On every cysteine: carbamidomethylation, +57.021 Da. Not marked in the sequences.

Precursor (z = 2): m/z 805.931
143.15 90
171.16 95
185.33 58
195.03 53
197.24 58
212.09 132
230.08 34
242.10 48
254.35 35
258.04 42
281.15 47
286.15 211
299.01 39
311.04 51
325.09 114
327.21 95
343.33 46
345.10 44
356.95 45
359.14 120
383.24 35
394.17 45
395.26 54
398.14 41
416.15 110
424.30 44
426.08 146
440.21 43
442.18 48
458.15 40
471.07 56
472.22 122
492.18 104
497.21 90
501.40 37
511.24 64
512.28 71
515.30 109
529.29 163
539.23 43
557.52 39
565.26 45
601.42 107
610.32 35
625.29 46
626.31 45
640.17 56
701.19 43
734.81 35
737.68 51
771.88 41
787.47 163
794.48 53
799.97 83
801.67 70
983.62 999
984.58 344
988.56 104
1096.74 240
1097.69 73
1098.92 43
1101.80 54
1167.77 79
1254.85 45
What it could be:
1. AVDASALPVWELPSR	secure
Mods: none
Molecular formula: C73H115N19O22
Monoisotopic mass: 1609.8464 Da
Explained intensity: 54%
Bond coverage: 10 of 14
Observed mass: 1609.847 Da
Peak labels: y3 (359.14); y4 (472.22); y5 (601.42); y6 (787.47); y8 (983.62); y8++ (492.18); y9 (1096.74); y10 (1167.77); y11 (1254.85); b2 (171.16); b3 (286.15); b6 (515.30); b6-H2O (497.21); b7-H2O (610.32); a2 (143.15); a5 (416.15); y8 iso1 (984.58); y9 iso1 (1097.69)

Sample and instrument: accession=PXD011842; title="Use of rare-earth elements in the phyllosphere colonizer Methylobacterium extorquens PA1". The biological source of the sample is Methylorubrum extorquens PA1. The digestion used trypsin. Precursors were fragmented using HCD; instrument: Orbitrap Fusion. MS2 resolution: low (0.5 m/z tolerance).